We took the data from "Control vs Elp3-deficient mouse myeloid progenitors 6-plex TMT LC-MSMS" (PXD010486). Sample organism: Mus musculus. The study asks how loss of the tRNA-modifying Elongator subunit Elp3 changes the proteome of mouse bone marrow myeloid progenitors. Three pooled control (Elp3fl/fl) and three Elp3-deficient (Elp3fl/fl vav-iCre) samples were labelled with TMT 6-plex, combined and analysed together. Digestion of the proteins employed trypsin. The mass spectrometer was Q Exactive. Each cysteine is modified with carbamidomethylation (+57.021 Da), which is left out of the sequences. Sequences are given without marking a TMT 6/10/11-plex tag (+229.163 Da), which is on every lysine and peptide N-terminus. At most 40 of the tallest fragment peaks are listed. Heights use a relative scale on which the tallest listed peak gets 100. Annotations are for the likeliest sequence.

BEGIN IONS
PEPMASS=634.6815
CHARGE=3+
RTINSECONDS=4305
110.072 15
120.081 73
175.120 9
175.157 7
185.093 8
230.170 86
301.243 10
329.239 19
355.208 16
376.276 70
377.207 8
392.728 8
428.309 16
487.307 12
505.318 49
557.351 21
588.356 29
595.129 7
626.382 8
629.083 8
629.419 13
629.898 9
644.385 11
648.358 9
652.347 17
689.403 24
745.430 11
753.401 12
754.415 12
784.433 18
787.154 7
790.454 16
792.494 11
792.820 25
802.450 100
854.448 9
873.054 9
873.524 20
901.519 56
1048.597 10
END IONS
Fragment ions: y1 +K (376.28), y2 +E (505.32), y3 +M(ox) (652.35), y4 +T (753.40), y4(2+) (377.21), y5 +T (854.45), b1 +V (329.24), b2 +V (428.31), b3 +E (557.35), b4 +S (644.39), b5 +T (745.43), b6 +G (802.45), b7 +V (901.52), b8 +F (1048.60), y2-H2O (487.31), y3-CH4SO (588.36), y4-CH4SO (689.40), y5-CH4SO (790.45), b6-H2O (784.43), a1 (301.24), a7 (873.52), imm(F) (120.08), whole tag (230.17)
Putative IDs:
#1 VVESTGVFTTM(ox)EK	0.99
Mods: oxidation on M11 | Molecular formula: C78[13C]8H142N16[15N]2O27S | Theoretical neutral mass: 1901.0222 Da | Mass error: +0.3 ppm | Intensity explained: 79% | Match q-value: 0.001 | Termini: one end was not made by the enzyme | Order taken from the database: none